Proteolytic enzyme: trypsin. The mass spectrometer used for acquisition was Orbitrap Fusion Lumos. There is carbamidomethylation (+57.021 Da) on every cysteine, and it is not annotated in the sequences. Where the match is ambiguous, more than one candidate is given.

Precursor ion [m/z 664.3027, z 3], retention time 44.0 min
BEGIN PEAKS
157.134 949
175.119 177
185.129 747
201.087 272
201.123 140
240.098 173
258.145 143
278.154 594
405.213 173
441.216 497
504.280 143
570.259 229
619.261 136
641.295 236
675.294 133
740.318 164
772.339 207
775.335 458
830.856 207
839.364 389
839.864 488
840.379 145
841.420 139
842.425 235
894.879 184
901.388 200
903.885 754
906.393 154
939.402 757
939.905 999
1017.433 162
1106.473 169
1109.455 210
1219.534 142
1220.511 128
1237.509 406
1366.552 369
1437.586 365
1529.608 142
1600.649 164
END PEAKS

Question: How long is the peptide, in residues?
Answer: It has 16 residues.

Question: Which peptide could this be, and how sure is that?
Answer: LAEQAERYEEMAEFM(+15.99)K 0.99

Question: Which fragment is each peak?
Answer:
157.134: a2
185.129: b2
201.087: internal AE
441.216: y3
570.259: y4
641.295: y5
675.294: y10++
772.339: y6
775.335: y12++
830.856: y13-NH3++
839.364: y13++
839.864: y13++ 13C
840.379: b14-H2O++
894.879: y14-H2O++
901.388: y7
903.885: y14++
939.402: y15++
939.905: y15++ 13C

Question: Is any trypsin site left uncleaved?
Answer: 1: after R7.